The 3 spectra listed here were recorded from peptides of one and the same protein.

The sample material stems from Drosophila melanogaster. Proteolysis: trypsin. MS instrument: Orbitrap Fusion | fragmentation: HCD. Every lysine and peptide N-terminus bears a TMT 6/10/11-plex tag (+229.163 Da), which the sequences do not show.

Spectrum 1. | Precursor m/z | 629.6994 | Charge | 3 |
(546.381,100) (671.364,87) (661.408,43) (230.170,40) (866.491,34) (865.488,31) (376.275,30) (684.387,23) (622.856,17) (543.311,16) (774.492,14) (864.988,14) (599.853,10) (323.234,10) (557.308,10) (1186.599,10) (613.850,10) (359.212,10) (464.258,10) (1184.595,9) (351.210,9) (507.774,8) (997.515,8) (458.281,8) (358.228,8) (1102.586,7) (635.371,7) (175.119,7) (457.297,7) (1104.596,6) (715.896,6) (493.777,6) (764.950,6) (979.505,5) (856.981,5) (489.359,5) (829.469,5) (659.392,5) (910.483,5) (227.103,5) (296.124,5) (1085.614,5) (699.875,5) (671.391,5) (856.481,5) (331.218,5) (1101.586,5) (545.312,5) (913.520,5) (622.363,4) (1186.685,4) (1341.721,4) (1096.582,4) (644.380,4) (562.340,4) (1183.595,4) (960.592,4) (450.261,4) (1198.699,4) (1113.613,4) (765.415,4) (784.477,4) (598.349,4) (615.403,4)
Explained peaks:
* 376.275 = y1 +K
* 489.359 = y2 +I
* 546.381 = y3 +G
* 661.408 = y4 +D
* 774.492 = y5 +I
* 960.592 = y7 +SV
* 1186.685 = y9 +PE
* 764.950 = y12^2 +VSR
* 359.212 = b1 +E
* 458.281 = b2 +V
* 545.312 = b3 +S
* 351.210 = b4^2 +R
* 464.258 = b6^2 +PE
* 507.774 = b7^2 +S
* 1113.613 = b8 +V
* 557.308 = b8^2
* 613.850 = b9^2 +I
* 1341.721 = b10 +D
* 671.364 = b10^2
* 699.875 = b11^2 +G
* 644.380 = y4-NH3
* 684.387 = b4-NH3
* 910.483 = b6-NH3
* 997.515 = b7-NH3
* 1096.582 = b8-NH3
* 331.218 = a1
* 1085.614 = a8
* 227.103 = int. PE
* 230.170 = intact tag
Call: EVSRPESVIDGIK
Match confidence: 90%
Close rivals: none close

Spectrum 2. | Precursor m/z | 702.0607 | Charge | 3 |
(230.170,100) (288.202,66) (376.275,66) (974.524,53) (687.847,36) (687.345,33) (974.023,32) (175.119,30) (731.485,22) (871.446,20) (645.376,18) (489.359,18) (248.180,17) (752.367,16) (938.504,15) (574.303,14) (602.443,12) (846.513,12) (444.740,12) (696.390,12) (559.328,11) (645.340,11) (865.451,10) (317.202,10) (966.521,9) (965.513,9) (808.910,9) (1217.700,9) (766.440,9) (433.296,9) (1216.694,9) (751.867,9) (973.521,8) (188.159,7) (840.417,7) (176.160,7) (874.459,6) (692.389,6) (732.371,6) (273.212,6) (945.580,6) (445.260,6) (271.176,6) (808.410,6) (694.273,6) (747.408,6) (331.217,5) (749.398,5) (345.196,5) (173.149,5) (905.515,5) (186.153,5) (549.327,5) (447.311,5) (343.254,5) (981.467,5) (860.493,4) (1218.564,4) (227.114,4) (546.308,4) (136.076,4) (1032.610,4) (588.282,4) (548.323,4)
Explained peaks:
* 376.275 = y1 +K
* 489.359 = y2 +L
* 602.443 = y3 +L
* 731.485 = y4 +E
* 846.513 = y5 +D
* 945.580 = y6 +V
* 1032.610 = y7 +S
* 1216.694 = y9 +PS
* 317.202 = b1 +S
* 445.260 = b2 +Q
* 574.303 = b3 +E
* 645.340 = b4 +A
* 732.371 = b5 +S
* 444.740 = b6^2 +R
* 687.345 = b11^2
* 751.867 = b12^2 +E
* 808.410 = b13^2 +L
* 871.446 = b6-NH3
* 546.308 = a3
* 696.390 = p-NH3^3
* 230.170 = intact tag
* 687.847 = b11^2+i
* 752.367 = b12^2+i
* 808.910 = b13^2+i
* 1217.700 = y9+i
Call: SQEASRPSSVDELLK
Match confidence: 99%
Close rivals: none close

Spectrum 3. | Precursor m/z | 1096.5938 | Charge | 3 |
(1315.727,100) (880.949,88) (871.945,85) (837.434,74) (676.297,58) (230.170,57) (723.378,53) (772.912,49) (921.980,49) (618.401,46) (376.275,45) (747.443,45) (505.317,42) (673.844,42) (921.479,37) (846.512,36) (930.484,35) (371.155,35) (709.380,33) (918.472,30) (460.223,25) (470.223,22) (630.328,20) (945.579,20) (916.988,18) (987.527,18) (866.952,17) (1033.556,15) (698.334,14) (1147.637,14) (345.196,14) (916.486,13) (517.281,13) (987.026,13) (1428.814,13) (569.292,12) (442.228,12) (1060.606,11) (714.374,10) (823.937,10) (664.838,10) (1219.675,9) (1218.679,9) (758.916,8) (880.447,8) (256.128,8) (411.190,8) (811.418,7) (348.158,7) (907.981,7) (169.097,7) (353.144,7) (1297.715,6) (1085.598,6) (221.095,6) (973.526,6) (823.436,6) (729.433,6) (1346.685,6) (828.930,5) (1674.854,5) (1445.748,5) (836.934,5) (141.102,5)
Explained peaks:
* 376.275 = y1 +K
* 505.317 = y2 +E
* 618.401 = y3 +I
* 747.443 = y4 +E
* 846.512 = y5 +V
* 945.579 = y6 +V
* 1060.606 = y7 +D
* 1147.637 = y8 +S
* 1218.679 = y9 +A
* 1315.727 = y10 +P
* 1428.814 = y11 +I
* 345.196 = b1 +D
* 460.223 = b2 +D
* 676.297 = b4 +TD
* 1033.556 = b5 +K
* 517.281 = b5^2
* 630.328 = b7^2 +PE
* 1346.685 = b8 +S
* 673.844 = b8^2
* 1445.748 = b9 +V
* 723.378 = b9^2
* 772.912 = b10^2 +V
* 837.434 = b11^2 +E
* 880.949 = b12^2 +S
* 930.484 = b13^2 +V
* 987.026 = b14^2 +I
* 729.433 = y4-H2O
* 1297.715 = y10-H2O
* 664.838 = b8-H2O^2
* 714.374 = b9-H2O^2
* 871.945 = b12-H2O^2
* 921.479 = b13-H2O^2
* 141.102 = int. PA-CO
* 169.097 = int. PA
* 256.128 = int. PAS
* 371.155 = int. PASD
* 470.223 = int. PASDV
* 569.292 = int. PASDVV
* 230.170 = intact tag
* 921.980 = b13-H2O^2+i
* 987.527 = b14^2+i
* 1219.675 = y9+i
Call: DDTDKPESVVESVIPASDVVEIEK
Match confidence: 99%
Close rivals: none close

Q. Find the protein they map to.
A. Microtubule-associated protein futsch (futsch, Q9W596).